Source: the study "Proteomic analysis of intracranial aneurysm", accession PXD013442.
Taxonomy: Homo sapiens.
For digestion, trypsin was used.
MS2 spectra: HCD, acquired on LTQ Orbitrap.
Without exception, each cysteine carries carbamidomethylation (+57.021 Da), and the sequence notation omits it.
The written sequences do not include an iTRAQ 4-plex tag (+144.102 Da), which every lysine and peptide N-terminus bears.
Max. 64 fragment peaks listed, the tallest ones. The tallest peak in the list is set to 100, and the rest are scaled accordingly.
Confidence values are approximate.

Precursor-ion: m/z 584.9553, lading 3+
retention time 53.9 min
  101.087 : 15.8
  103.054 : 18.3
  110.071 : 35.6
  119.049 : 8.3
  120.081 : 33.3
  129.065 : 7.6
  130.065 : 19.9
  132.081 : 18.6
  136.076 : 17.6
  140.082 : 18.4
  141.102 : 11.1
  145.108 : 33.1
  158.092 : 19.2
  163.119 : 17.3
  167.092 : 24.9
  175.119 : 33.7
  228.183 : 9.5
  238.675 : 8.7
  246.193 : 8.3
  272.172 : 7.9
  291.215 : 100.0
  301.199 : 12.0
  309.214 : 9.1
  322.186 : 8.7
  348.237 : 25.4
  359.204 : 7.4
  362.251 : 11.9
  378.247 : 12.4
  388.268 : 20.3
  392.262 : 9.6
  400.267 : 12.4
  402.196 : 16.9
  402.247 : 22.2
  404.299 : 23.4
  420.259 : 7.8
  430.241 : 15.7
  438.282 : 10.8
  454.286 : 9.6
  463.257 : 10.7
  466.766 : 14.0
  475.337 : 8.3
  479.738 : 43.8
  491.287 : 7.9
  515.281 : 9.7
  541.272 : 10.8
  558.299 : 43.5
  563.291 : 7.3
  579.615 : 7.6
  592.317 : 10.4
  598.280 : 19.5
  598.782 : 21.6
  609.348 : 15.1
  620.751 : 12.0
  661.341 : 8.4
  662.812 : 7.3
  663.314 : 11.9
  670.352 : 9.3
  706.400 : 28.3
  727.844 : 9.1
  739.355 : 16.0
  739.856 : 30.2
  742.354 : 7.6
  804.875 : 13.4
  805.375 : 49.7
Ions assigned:
* 175.119 = y1
* 272.172 = y2
* 359.204 = y3
* 430.241 = y4
* 558.299 = y5
* 479.738 = y8^2
* 739.355 = y13^2
* 598.280 = b9^2
* 158.092 = y1-NH3
* 541.272 = y5-NH3
* 402.196 = b3-H2O
* 515.281 = b4-H2O
* 120.081 = imm. F
* 145.108 = cleaved tag
* 598.782 = b9^2 13C
Top candidate: MGSIFDREDQASPR [99%]
PTMs: only the fixed ones
Theoretical neutral mass: 1751.8383 Da
Mass error: +3.3 ppm
Share of listed intensity explained: 29%
Species: Homo sapiens
Observed mass: 1751.844 Da